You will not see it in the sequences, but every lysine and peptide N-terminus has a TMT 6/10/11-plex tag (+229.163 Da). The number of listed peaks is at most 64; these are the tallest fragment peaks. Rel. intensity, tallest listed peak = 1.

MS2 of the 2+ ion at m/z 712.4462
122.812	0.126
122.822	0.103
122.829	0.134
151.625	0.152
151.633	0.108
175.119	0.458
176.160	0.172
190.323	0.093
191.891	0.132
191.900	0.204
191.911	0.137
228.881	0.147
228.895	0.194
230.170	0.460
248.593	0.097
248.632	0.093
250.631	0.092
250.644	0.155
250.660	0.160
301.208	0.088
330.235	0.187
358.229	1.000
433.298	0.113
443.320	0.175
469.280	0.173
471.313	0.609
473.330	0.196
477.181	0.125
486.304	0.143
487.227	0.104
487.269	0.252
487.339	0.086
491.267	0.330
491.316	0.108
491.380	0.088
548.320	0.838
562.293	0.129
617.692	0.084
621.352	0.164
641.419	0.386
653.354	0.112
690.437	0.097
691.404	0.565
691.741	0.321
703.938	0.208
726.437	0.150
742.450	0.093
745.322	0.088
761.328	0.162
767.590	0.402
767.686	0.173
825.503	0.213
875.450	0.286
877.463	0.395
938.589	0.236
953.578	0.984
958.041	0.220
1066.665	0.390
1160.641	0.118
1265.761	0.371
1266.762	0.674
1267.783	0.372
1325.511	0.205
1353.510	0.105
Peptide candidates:
1. QLPASVLPTLR (confidence 99%)
Theoretical neutral mass: 1422.8761 Da | Mass error: +1.2 ppm | Intensity explained: 35% | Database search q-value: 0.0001 | Order not shown by the fragments: P3-S5, P8-L10
Peak annotations: 175.119 is y1+ | 230.170 is tag ion | 330.235 is a1+ | 358.229 is b1+ | 443.320 is a2+ | 469.280 is y4-NH3+ | 471.313 is b2+ | 486.304 is y4+ | 703.938 is prec-NH3++ | 726.437 is b5+ | 825.503 is b6+ | 938.589 is b7+ | 953.578 is y9+ | 1066.665 is y10+

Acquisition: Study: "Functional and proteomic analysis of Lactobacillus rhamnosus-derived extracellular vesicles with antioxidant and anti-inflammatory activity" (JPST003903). Taxon: Lacticaseibacillus rhamnosus. The study compares the proteomes of naturally secreted extracellular vesicles (EVs) and artificially generated cell-derived vesicles (CDVs) from a water kefir isolate of Lactobacillus rhamnosus. The vesicle types were also compared in antioxidant and anti-inflammatory cell assays. Six samples were TMT 6-plex labelled and pooled into one LC-MS/MS run. The sample: strain: BS-Pro-8 (KCTC 15876BP); material: bacterial vesicles (extracellular vesicles and cell-derived vesicles, pooled); method: TMT 6-plex, nano-LC C18, Orbitrap Exploris 480; tmt channels: extracellular vesicles and cell-derived vesicles. Enzyme: trypsin. Precursor fragmentation: HCD.